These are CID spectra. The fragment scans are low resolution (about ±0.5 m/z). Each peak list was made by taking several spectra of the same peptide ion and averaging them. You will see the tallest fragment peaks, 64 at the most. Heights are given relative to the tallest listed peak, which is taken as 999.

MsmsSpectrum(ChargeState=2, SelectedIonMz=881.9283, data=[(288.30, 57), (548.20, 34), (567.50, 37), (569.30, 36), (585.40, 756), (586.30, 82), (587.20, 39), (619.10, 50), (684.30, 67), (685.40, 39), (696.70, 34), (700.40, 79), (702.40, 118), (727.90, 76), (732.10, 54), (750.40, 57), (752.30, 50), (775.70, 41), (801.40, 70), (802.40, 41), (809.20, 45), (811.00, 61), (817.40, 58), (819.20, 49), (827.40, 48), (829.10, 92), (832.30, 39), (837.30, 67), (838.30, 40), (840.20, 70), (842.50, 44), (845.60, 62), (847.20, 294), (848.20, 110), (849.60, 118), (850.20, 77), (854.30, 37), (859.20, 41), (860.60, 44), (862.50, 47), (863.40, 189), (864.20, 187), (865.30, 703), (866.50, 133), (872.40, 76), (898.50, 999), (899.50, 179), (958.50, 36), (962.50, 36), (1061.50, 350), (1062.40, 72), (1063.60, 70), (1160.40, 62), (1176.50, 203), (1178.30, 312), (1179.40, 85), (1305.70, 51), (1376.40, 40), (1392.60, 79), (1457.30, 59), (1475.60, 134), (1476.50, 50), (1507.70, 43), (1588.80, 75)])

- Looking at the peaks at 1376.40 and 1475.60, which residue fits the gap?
  For a gap of 99.20, the match is valine (V), with residue mass 99.07.

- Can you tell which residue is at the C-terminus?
  R, that is, arginine.

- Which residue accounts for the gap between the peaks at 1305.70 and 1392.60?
  A difference of 86.90 is observed; it matches serine (S), residue mass 87.03.

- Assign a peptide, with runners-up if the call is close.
  AALDSEDYPTDPTVIR - 99%

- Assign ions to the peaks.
  898.50 = y8; 585.40 = y5; 865.30 = b8; 1061.50 = y9; 1178.30 = b11; 847.20 = b8-H2O; 1176.50 = y10; 899.50 = y8 isotope; 1475.60 = b14; 702.40 = b7; 848.20 = b8-H2O isotope; 1179.40 = b11 isotope; 586.30 = y5 isotope; 1392.60 = y12; 700.40 = y6; 1588.80 = b15; 1062.40 = y9 isotope; 801.40 = y7; 684.30 = b7-H2O; 1160.40 = b11-H2O; 811.00 = y14++; 288.30 = y2; 1305.70 = y11; 1476.50 = b14 isotope; 1507.70 = y13; 802.40 = y7 isotope; 1376.40 = b13; 587.20 = b6; 685.40 = b7-H2O isotope; 569.30 = b6-H2O; 962.50 = b9

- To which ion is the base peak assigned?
  The signal at m/z 898.50 corresponds to y8, namely the last 8 residues (PTDPTVIR), charge 1+.

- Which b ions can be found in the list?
  b6, b7, b8, b9, b11, b13, b14 and b15.